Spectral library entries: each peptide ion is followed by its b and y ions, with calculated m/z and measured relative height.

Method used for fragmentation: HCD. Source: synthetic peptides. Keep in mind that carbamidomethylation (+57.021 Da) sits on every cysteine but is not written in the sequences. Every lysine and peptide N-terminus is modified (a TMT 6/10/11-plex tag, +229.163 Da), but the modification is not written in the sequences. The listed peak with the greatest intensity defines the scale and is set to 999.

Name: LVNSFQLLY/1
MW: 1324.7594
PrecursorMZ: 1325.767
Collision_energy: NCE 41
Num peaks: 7
343.254 999 b1
442.323 509 b2
556.366 569 b3
643.398 440 b4
790.466 250 b5
918.525 180 b6
1031.609 10 b7

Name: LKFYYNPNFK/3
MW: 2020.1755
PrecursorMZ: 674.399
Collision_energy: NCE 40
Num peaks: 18
343.254 240 b1
350.760 330 b2(2+)
367.724 70 y4(2+)
376.276 849 y1
424.294 579 b3(2+)
505.826 769 b4(2+)
523.344 609 y2
587.357 370 b5(2+)
637.387 509 y3
644.379 629 b6(2+)
692.905 60 b7(2+)
700.512 220 b2
734.440 999 y4
749.927 60 b8(2+)
847.581 210 b3
1010.644 180 b4
1173.707 90 b5
1287.750 170 b6

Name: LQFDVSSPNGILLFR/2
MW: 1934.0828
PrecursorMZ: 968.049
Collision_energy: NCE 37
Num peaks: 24
175.119 390 y1
322.187 100 y2
343.254 729 b1
435.271 110 y3
471.313 609 b2
548.355 110 y4
618.381 160 b3
718.461 100 y6
733.408 999 b4
832.477 330 b5
919.509 260 b6
929.557 330 y8
1006.541 440 b7
1016.589 180 y9
1103.621 400 y10
1202.689 749 y11
1217.636 60 b9
1274.658 200 b10
1317.716 270 y12
1387.742 100 b11
1464.785 310 y13
1500.826 60 b12
1592.843 310 y14
1613.910 30 b13

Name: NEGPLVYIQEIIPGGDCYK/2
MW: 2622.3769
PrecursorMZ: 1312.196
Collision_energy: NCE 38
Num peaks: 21
344.213 180 b1
376.276 220 y1
473.256 300 b2
530.277 200 b3
539.339 70 y2
627.330 90 b4
699.370 330 y3
740.414 430 b5
814.397 60 y4
839.482 539 b6
871.418 60 y5
928.440 70 y6
1002.546 270 b7
1025.492 999 y7
1115.630 130 b8
1138.576 120 y8
1243.688 60 b9
1251.661 40 y9
1372.731 100 b10
1380.703 20 y10
1485.815 50 b11

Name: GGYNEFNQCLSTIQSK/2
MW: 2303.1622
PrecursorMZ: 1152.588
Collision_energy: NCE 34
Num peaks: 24
287.192 160 b1
344.213 170 b2
376.276 589 y1
463.308 789 y2
507.276 280 b3
591.366 999 y3
621.319 360 b4
704.450 370 y4
750.362 659 b5
805.498 330 y5
892.530 619 y6
897.430 410 b6
1005.614 260 y7
1011.473 380 b7
1139.532 320 b8
1165.645 320 y8
1293.703 140 y9
1299.562 160 b9
1407.746 220 y10
1412.647 170 b10
1499.679 90 b11
1554.815 100 y11
1600.726 110 b12
1713.810 80 b13

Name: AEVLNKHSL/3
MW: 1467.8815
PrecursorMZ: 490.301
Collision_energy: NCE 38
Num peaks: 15
110.071 589 imm(H)
132.102 30 y1
219.134 70 y2
301.207 50 b1
356.193 70 y3
414.250 10 y5(2+)
430.250 290 b2
529.318 400 b3
557.355 999 b6(2+)
625.885 50 b7(2+)
642.402 150 b4
713.451 20 y4
756.445 70 b5
827.494 30 y5
940.578 10 y6

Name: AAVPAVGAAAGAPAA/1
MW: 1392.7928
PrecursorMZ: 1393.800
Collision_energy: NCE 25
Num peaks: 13
258.145 40 y3
301.207 30 b1
372.244 80 b2
471.313 370 b3
639.403 100 b5
738.471 290 b6
866.530 150 b8
923.495 280 y12
937.567 230 b9
1008.604 250 b10
1065.625 210 b11
1136.662 999 b12
1304.752 100 b14

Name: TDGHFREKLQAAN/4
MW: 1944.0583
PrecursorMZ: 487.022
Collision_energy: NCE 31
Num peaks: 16
133.061 470 y1
204.098 80 y2
275.135 10 y3
320.666 30 b4(2+)
446.245 180 b2
472.251 10 b6(2+)
477.270 30 b8(3+)
500.614 10 y11(3+)
503.266 50 b3
514.965 140 b9(3+)
557.651 639 b10(3+)
579.843 10 y8(2+)
581.330 999 b11(3+)
605.009 949 b12(3+)
640.325 10 b4
653.377 40 y9(2+)

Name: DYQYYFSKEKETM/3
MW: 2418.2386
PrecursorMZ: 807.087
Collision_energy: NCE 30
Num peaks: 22
150.058 20 y1
251.106 20 y2
345.197 999 b1
508.260 160 b2
612.357 90 y6(2+)
636.319 310 b3
655.873 160 y7(2+)
729.407 190 y8(2+)
737.406 170 y4
777.406 150 b8(2+)
799.382 240 b4
810.939 150 y9(2+)
841.927 150 b9(2+)
866.449 90 y5
892.471 90 y10(2+)
956.500 70 y11(2+)
962.446 100 b5
1038.032 190 y12(2+)
1109.514 50 b6
1196.546 30 b7
1223.707 30 y6
1310.739 30 y7

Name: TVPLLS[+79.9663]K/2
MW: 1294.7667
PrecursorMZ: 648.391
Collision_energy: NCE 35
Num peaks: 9
331.218 599 b1
376.276 320 y1
430.286 999 b2
433.751 20 y5(2+)
527.339 20 b3
543.274 20 y2
640.423 110 b4
753.507 60 b5
866.495 50 y5

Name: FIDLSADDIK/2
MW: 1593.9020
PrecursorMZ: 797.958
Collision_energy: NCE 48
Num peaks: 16
376.276 500 y1
377.239 999 b1
489.360 410 y2
490.323 180 b2
604.387 120 y3
605.350 859 b3
718.434 90 b4
719.414 40 y4
790.451 30 y5
805.466 70 b5
876.503 10 b6
877.483 40 y6
990.567 20 y7
991.530 40 b7
1105.594 10 y8
1106.557 60 b8